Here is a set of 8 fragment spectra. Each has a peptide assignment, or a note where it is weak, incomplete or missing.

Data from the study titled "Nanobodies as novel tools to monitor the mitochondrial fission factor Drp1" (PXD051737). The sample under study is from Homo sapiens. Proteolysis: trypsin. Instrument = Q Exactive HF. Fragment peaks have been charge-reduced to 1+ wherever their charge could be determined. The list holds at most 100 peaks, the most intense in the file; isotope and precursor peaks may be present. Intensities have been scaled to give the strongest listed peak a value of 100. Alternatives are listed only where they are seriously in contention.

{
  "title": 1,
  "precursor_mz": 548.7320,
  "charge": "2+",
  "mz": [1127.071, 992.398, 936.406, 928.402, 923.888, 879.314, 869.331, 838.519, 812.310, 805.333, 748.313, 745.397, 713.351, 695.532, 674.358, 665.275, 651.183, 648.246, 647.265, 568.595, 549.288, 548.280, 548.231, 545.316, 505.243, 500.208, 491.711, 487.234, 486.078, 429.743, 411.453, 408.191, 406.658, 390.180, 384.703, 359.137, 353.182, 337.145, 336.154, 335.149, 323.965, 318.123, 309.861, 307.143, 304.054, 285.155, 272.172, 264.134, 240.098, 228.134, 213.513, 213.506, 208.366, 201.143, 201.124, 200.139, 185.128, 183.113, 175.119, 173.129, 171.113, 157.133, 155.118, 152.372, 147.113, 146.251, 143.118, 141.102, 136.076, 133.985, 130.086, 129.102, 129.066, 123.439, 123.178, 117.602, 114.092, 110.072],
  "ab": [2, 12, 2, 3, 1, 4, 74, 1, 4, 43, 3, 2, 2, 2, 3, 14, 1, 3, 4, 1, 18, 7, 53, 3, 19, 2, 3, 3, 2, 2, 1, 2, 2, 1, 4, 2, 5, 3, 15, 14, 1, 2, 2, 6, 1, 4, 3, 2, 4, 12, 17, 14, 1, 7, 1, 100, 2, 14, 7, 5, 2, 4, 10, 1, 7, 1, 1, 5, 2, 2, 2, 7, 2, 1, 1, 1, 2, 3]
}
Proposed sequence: NIGM(+15.99)C(+57.02)PTC(+57.02)K (confidence 0.99)
Explained peaks: 147.11 [y1], 307.14 [y2], 408.19 [y3], 505.24 [y4], 665.28 [y5], 812.31 [y6], 406.66 [y6²⁺], 869.33 [y7], 491.71 [y8²⁺], 228.13 [b2], 285.16 [b3], 129.10 [y1-H2O], 130.09 [y1-NH3], 390.18 [y3-H2O], 487.23 [y4-H2O], 647.27 [y5-H2O], 648.25 [y5-NH3], 748.31 [y6-CH4SO], 805.33 [y7-CH4SO], 200.14 [a2], 143.12 [IG-CO internal], 171.11 [IG internal], 359.14 [C(+57.02)PT internal], 201.14 [a2 M+1]

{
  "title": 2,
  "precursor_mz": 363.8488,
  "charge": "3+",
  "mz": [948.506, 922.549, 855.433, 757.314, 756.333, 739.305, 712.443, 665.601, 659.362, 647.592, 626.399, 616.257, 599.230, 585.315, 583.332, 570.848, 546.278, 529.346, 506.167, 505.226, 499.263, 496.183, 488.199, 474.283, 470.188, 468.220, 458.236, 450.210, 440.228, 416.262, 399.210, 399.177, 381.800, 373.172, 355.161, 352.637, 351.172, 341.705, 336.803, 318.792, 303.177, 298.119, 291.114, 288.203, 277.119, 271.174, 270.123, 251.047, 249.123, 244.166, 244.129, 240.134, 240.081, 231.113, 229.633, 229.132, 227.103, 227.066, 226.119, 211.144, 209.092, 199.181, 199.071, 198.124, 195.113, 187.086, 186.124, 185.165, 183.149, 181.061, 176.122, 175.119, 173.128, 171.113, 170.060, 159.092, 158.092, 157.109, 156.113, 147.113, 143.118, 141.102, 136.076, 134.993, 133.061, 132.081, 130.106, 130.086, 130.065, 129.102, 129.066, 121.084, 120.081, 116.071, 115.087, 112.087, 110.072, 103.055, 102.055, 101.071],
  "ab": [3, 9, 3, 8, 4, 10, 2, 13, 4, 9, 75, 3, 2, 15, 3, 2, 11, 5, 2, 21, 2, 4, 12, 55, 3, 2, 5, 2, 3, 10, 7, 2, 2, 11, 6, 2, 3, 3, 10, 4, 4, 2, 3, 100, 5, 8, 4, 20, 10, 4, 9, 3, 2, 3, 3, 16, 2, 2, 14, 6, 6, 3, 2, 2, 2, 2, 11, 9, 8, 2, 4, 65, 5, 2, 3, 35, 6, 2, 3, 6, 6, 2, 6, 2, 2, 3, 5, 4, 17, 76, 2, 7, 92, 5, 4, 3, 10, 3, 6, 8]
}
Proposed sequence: DKEDQWIR (confidence 0.98)
Explained peaks: 175.12 [y1], 288.20 [y2], 474.28 [y3], 244.13 [b2], 373.17 [b3], 488.20 [b4], 616.26 [b5], 157.11 [y1-H2O], 158.09 [y1-NH3], 271.17 [y2-NH3], 229.13 [y3-NH3²⁺], 585.32 [y4-NH3], 226.12 [b2-H2O], 227.10 [b2-NH3], 355.16 [b3-H2O], 470.19 [b4-H2O], 599.23 [b5-NH3], 101.07 [Q immonium], 102.06 [E immonium], 112.09 [R-NH3 immonium], 159.09 [W immonium], 176.12 [y1 M+1], 229.63 [y3-NH3²⁺ M+1]

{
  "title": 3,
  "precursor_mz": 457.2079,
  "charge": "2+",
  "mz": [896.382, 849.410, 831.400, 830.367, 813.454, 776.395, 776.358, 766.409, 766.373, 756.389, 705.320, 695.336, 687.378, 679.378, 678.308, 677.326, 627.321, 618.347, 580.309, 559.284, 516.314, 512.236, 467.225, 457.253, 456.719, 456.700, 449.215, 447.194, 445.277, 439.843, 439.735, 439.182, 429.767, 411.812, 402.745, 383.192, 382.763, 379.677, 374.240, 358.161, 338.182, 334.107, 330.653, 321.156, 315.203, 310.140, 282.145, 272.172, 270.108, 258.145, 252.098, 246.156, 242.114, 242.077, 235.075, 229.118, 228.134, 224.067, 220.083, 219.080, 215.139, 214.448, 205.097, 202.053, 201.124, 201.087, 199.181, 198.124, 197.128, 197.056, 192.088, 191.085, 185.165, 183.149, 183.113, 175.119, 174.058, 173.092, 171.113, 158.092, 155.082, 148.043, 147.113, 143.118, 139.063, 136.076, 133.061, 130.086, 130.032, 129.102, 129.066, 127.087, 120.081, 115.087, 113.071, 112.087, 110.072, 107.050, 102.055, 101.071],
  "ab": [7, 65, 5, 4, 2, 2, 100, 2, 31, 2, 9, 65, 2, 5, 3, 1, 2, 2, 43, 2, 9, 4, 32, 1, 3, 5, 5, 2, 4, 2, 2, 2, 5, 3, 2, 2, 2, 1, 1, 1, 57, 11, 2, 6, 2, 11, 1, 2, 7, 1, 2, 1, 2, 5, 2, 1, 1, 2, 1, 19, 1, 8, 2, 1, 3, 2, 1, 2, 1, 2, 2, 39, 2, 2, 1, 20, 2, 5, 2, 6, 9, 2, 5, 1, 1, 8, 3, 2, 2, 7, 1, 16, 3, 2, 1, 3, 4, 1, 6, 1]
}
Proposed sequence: M(+15.99)ADIEYR (confidence 0.99)
Explained peaks: 175.12 [y1], 338.18 [y2], 467.23 [y3], 580.31 [y4], 695.34 [y5], 766.37 [y6], 219.08 [b2], 334.11 [b3], 447.19 [b4], 158.09 [y1-NH3], 321.16 [y2-NH3], 449.22 [y3-H2O], 282.15 [y4-NH3²⁺], 677.33 [y5-H2O], 678.31 [y5-NH3], 155.08 [b2-CH4SO], 270.11 [b3-CH4SO], 383.19 [b4-CH4SO], 512.24 [b5-CH4SO], 191.09 [a2], 201.12 [DI-CO internal], 229.12 [DI internal], 358.16 [DIE internal], 102.06 [E immonium], 112.09 [R-NH3 immonium], 136.08 [Y immonium], 192.09 [a2 M+1], 220.08 [b2 M+1]

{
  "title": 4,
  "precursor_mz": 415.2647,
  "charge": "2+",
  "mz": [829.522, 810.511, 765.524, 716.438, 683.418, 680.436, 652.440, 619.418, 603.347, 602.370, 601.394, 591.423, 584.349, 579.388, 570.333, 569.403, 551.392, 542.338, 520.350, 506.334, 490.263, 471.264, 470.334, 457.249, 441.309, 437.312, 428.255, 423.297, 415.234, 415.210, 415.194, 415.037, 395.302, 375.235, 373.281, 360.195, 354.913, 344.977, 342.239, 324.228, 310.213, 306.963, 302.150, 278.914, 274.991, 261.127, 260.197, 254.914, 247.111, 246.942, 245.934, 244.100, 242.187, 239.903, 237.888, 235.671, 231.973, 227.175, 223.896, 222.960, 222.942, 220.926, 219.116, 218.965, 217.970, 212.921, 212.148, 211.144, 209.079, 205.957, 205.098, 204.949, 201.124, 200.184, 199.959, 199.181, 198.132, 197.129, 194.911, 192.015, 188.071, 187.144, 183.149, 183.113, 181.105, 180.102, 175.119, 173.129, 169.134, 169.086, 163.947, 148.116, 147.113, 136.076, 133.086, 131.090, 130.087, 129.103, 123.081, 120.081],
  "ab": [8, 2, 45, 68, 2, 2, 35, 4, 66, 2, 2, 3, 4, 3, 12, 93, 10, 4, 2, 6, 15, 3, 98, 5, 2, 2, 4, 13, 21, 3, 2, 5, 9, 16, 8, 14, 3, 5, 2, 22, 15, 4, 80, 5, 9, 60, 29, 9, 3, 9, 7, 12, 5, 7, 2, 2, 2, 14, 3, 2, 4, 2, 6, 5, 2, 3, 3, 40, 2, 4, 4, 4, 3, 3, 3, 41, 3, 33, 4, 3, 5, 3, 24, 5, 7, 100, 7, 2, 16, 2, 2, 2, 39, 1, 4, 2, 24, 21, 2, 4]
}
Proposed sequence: LM(+15.99)VPLLK (confidence 0.99)
Explained peaks: 147.11 [y1], 260.20 [y2], 373.28 [y3], 470.33 [y4], 235.67 [y4²⁺], 569.40 [y5], 716.44 [y6], 261.13 [b2], 360.20 [b3], 457.25 [b4], 570.33 [b5], 683.42 [b6], 129.10 [y1-H2O], 130.09 [y1-NH3], 242.19 [y2-H2O], 652.44 [y6-CH4SO], 197.13 [b2-CH4SO], 506.33 [b5-CH4SO], 619.42 [b6-CH4SO], 542.34 [a5], 829.52 [p], 310.21 [VPL internal], 324.23 [PLL internal], 423.30 [VPLL internal], 131.09 [y1-NH3 M+1], 148.12 [y1 M+1], 198.13 [b2-CH4SO M+1]

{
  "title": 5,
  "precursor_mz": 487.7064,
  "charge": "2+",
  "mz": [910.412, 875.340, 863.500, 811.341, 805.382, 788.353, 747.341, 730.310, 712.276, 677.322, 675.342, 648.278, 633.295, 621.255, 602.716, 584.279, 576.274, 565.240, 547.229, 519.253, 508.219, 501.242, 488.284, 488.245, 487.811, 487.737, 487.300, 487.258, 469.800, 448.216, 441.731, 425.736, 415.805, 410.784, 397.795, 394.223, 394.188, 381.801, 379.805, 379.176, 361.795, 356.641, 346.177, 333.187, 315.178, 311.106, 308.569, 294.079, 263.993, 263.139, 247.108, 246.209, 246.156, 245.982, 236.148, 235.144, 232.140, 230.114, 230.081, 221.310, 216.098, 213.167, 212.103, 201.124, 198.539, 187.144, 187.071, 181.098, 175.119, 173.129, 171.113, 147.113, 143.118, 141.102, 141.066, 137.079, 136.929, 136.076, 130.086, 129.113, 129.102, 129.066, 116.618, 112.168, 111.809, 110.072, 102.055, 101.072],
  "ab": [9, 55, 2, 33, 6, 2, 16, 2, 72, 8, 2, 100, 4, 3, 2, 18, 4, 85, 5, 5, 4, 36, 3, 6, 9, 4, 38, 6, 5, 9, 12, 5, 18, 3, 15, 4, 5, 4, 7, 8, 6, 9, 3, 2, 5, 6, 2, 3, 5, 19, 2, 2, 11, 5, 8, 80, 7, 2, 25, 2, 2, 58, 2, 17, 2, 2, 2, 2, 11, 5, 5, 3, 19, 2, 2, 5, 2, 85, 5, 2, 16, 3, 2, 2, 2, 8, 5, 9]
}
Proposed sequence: VYM(+15.99)GEM(+15.99)GR (confidence 0.99)
Explained peaks: 175.12 [y1], 232.14 [y2], 379.18 [y3], 508.22 [y4], 565.24 [y5], 712.28 [y6], 356.64 [y6²⁺], 875.34 [y7], 263.14 [b2], 315.18 [y3-CH4SO], 501.24 [y5-CH4SO], 547.23 [y5-H2O], 648.28 [y6-CH4SO], 811.34 [y7-CH4SO], 346.18 [b3-CH4SO], 235.14 [a2], 187.07 [GE internal], 311.11 [YM(+15.99) internal], 102.06 [E immonium], 129.11 [R immonium], 136.08 [Y immonium], 137.08 [Y immonium M+1], 236.15 [a2 M+1]

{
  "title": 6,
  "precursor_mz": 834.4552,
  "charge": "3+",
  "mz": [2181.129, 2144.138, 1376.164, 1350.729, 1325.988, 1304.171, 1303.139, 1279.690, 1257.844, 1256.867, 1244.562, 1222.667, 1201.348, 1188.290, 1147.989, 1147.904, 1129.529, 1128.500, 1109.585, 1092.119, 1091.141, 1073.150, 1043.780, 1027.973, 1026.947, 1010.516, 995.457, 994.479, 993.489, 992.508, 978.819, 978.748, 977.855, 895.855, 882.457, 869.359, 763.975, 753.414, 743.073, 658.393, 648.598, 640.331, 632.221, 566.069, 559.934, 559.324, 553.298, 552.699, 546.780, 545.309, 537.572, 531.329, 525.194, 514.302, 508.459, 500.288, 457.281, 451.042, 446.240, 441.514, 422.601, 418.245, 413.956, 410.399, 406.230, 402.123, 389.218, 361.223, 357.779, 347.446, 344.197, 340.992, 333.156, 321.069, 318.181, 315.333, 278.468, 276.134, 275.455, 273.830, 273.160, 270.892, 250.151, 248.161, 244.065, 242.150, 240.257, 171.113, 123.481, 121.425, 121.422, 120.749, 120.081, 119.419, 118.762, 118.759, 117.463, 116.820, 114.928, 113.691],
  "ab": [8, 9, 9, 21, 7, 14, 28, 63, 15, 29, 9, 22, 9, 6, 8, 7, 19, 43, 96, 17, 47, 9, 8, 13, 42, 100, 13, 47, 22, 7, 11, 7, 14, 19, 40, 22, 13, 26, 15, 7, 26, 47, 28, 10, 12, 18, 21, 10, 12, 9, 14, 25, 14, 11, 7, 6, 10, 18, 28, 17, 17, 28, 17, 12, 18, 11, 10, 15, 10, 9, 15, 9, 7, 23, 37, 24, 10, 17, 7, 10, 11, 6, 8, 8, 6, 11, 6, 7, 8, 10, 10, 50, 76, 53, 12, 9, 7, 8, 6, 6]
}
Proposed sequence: IVTYLGLYNNQITDVGARYVTK (confidence 0.35); something unlisted (confidence 0.65)
Explained peaks: 248.16 [y2], 1109.59 [y10], 1222.67 [y11], 1350.73 [y12], 389.22 [y7-NH3²⁺], 546.78 [y10-NH3²⁺]

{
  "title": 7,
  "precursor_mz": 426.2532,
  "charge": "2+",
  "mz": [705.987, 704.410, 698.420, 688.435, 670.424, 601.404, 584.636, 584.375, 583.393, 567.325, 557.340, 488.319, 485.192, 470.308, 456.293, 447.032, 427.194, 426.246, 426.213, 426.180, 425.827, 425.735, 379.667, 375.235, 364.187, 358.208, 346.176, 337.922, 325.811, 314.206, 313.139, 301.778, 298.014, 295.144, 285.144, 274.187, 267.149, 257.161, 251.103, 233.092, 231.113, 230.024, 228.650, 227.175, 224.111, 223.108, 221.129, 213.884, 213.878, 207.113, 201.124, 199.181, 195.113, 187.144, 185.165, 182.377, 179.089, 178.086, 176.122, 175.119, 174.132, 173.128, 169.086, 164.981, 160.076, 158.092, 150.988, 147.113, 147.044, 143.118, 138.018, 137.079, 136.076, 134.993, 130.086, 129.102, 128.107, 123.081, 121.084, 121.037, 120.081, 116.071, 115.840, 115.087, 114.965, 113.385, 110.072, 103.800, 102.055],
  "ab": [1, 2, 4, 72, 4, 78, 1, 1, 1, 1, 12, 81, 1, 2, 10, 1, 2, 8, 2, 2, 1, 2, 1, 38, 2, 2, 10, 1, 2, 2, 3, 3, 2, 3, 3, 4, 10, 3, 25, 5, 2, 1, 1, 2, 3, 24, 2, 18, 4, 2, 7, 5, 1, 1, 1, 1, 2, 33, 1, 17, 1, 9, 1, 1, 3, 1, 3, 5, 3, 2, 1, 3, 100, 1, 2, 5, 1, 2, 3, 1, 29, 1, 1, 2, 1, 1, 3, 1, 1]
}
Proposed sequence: YSLVKNK (confidence 0.60); something unlisted (confidence 0.40)
Explained peaks: 147.11 [y1], 488.32 [y4], 601.40 [y5], 688.44 [y6], 251.10 [b2], 364.19 [b3], 129.10 [y1-H2O], 130.09 [y1-NH3], 470.31 [y4-H2O], 584.38 [y5-NH3], 670.42 [y6-H2O], 233.09 [b2-H2O], 346.18 [b3-H2O], 223.11 [a2], 173.13 [SL-CO internal], 201.12 [SL internal], 136.08 [Y immonium], 137.08 [Y immonium M+1], 174.13 [SL-CO internal M+1], 224.11 [a2 M+1]

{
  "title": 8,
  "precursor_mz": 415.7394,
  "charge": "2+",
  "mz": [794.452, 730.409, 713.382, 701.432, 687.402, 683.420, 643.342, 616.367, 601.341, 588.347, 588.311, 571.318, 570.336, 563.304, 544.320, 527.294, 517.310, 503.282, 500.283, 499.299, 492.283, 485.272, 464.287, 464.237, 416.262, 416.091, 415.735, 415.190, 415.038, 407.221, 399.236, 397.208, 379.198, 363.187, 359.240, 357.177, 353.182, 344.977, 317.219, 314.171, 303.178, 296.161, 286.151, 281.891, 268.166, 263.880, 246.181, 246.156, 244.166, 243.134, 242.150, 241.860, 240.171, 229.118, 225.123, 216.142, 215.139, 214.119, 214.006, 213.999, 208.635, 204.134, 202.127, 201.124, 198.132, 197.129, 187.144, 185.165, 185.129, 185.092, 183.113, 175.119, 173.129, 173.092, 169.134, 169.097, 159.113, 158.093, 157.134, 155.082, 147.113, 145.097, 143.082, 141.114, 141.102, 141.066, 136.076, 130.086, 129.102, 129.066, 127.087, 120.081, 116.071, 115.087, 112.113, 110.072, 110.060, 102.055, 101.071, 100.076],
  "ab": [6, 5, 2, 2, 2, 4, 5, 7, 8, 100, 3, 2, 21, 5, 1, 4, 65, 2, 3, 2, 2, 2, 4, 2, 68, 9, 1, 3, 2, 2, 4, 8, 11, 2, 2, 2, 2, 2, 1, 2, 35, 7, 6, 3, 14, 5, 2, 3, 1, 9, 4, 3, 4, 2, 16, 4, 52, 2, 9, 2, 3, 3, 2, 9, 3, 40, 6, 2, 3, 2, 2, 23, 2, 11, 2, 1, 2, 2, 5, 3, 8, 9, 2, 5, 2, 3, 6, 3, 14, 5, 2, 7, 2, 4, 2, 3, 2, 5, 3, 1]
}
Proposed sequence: ELATLQR (confidence 0.85); something unlisted (confidence 0.15)
Explained peaks: 175.12 [y1], 303.18 [y2], 517.31 [y4], 588.35 [y5], 701.43 [y6], 243.13 [b2], 314.17 [b3], 158.09 [y1-NH3], 286.15 [y2-NH3], 399.24 [y3-NH3], 499.30 [y4-H2O], 500.28 [y4-NH3], 570.34 [y5-H2O], 571.32 [y5-NH3], 683.42 [y6-H2O], 225.12 [b2-H2O], 296.16 [b3-H2O], 397.21 [b4-H2O], 102.06 [a1], 215.14 [a2], 145.10 [AT-CO internal], 155.08 [AT-H2O internal], 157.13 [LA-CO internal], 173.09 [AT internal], 185.13 [LA internal], 242.15 [LQ internal], 101.07 [Q immonium], 216.14 [a2 M+1]